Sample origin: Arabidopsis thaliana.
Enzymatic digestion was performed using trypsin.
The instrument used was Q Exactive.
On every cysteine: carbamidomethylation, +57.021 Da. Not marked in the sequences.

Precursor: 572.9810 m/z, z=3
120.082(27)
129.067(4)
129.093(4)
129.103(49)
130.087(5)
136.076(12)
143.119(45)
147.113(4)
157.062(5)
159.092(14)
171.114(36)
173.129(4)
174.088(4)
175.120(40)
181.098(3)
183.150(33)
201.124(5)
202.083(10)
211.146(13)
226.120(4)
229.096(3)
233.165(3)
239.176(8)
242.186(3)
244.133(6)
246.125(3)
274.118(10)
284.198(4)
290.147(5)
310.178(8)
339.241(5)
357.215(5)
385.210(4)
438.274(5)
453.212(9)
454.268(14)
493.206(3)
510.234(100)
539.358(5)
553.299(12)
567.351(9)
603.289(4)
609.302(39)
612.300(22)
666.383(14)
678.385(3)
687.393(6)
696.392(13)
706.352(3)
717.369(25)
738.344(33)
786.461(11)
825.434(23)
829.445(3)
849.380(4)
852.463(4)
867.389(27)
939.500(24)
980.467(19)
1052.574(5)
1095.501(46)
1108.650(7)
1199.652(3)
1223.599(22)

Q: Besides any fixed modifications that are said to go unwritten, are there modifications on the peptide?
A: No modification to report.

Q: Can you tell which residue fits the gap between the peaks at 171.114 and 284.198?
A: Measured gap 113.084 versus residue mass 113.084: a match to leucine or isoleucine (L/I).

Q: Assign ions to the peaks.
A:
y1 175.120
y2 290.147
y3 453.212
y4 510.234
y5 609.302
y6 738.344
y7 867.389
y8 980.467
y9 1095.501
y10 1223.599
y10++ 612.300
y12++ 717.369
b2 171.114
b3 284.198
y4-NH3 493.206
y7-H2O 849.380
a2 143.119
internal LP-CO 183.150
internal LP 211.146
internal LK 242.186
internal PLK 339.241
internal LKD 357.215
internal PLKD 454.268
internal PLKDI 567.351
internal PLKDIE 696.392
immonium Y 136.076

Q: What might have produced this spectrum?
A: GLLPLKDIEEVGYDR
Estimated confidence: high, 99%
Also possible: n/a